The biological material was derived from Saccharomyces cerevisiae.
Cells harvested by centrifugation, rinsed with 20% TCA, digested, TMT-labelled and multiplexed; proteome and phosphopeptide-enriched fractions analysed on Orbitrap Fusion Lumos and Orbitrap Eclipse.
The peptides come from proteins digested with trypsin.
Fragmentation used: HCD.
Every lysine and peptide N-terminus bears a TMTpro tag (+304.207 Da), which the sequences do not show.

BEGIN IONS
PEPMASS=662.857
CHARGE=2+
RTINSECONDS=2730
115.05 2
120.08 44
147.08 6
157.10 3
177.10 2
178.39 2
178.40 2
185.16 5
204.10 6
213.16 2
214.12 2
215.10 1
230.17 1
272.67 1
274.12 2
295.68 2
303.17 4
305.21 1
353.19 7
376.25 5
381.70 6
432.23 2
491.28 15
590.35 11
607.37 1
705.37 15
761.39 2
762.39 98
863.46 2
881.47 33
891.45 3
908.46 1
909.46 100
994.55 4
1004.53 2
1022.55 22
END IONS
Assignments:
115.05	int GG
120.08	Imm-F
147.08	y2
157.10	int VG
185.16	int LV-CO
204.10	y3
213.16	int LV
214.12	int VGG
215.10	int DV
303.17	y4
305.21	whole tag
376.25	b1
491.28	b2
590.35	b3
705.37	b4
762.39	b5
881.47	a6
891.45	b6-H2O
909.46	b6
994.55	a7
1004.53	b7-H2O
1022.55	b7
Match: ADVDGFLVGGA
Confidence: confident
Lower-ranked matches: none in contention
Elemental formula: C53[13C]7H94N12[15N]2O19; Monoisotopic mass: 1323.6995 Da; Share of listed intensity explained: 92%; Bond coverage: 9 of 10; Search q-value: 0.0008; Species: Saccharomyces cerevisiae; Neutral mass: 1323.699 Da; Order taken from the database: G10-A11